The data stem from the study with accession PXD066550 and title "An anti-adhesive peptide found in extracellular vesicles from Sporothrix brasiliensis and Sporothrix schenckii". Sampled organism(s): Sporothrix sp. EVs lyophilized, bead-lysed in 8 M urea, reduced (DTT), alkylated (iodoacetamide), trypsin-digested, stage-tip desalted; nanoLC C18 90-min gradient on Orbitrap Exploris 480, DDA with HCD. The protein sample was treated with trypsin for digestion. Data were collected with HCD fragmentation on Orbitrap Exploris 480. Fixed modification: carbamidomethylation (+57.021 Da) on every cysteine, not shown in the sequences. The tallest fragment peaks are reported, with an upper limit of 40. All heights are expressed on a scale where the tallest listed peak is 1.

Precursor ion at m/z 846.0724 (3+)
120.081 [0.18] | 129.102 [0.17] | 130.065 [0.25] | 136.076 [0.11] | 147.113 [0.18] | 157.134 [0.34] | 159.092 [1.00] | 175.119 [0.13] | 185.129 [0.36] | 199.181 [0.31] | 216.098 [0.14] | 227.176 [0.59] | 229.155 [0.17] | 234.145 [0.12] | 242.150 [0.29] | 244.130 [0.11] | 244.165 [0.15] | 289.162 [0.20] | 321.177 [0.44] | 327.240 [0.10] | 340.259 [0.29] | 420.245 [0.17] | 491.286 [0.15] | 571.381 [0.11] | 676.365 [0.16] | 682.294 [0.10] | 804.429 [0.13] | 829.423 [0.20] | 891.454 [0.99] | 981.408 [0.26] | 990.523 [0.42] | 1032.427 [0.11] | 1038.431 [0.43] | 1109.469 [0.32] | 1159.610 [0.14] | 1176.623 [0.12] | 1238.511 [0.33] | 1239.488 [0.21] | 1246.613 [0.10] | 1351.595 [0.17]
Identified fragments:
* 147.113 = y1
* 234.145 = y2
* 321.177 = y3
* 420.245 = y4
* 491.286 = y5
* 676.365 = y7
* 804.429 = y8
* 891.454 = y9
* 990.523 = y10
* 185.129 = b2
* 1032.427 = b9
* 129.102 = y1-H2O
* 157.134 = a2
* 199.181 = int(II-CO)
* 216.098 = int(TN)
* 227.176 = int(II)
* 242.150 = int(IQ)
* 159.092 = immonium W
First choice: AIIQDCEDSLTNWVSQNAAVSSK
Probability correct: 99%
Calculated mass: 2535.1911 Da
Precursor mass error: +1.7 ppm
Measured neutral mass: 2535.195 Da
Stretches of unproven order: A1-I2, I3-S9, L10-W13, N17-A18